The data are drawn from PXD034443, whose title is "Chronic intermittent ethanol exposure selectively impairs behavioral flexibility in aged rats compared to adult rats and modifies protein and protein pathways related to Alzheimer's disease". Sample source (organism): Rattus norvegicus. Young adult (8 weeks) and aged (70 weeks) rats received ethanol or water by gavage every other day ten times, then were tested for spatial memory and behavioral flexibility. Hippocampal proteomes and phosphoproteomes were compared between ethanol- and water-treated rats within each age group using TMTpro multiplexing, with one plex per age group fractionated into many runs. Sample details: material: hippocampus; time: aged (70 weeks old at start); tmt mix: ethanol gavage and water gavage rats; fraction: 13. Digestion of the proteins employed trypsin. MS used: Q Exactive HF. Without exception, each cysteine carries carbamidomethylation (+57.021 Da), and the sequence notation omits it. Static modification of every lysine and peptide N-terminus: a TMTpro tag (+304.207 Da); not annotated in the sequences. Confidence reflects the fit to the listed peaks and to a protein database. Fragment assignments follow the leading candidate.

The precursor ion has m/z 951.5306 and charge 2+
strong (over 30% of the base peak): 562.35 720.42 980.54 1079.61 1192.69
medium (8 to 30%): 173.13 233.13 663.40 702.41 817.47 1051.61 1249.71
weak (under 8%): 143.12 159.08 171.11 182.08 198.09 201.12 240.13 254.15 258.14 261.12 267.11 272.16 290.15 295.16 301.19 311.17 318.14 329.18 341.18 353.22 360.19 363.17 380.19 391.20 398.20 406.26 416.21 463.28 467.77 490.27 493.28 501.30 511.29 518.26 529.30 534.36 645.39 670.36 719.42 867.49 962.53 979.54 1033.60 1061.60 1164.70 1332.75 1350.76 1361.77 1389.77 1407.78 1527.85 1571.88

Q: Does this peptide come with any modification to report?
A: No, there is none to report.

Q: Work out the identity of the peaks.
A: 143.12 (internal LG-CO); 159.08 (internal TG); 171.11 (internal LG); 173.13 (internal VT-CO); 182.08 (y1); 201.12 (internal VT); 233.13 (internal PY-CO); 240.13 (internal GVT-H2O); 254.15 (internal LGT-H2O); 258.14 (internal GVT); 261.12 (internal PY); 272.16 (internal LGT); 295.16 (y2); 318.14 (internal GPY); 329.18 (internal LGTG); 360.19 (internal PYV); 406.26 (b1); 463.28 (b2); 534.36 (a3); 562.35 (b3); 645.39 (b4-H2O); 663.40 (b4); 702.41 (b5-H2O); 720.42 (b5); 817.47 (b6); 962.53 (b7-H2O); 980.54 (b7); 1051.61 (a8); 1061.60 (b8-H2O); 1079.61 (b8); 1164.70 (a9); 1192.69 (b9); 1249.71 (b10); 1332.75 (b11-H2O); 1350.76 (b11); 1389.77 (b12-H2O); 1407.78 (b12)

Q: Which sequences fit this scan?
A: TGVTGPYVLGTGLSLY (prob. 0.99)

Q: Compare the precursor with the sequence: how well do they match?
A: The computed m/z is 951.5308; the error is therefore -0.2 ppm.

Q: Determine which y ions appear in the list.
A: y1 and y2.

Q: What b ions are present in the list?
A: b1, b2, b3, b4, b5, b6, b7, b8, b9, b10, b11 and b12.

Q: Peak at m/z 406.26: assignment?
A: m/z 406.26 is assigned as b1, that is, the first residue (T), charge 1+.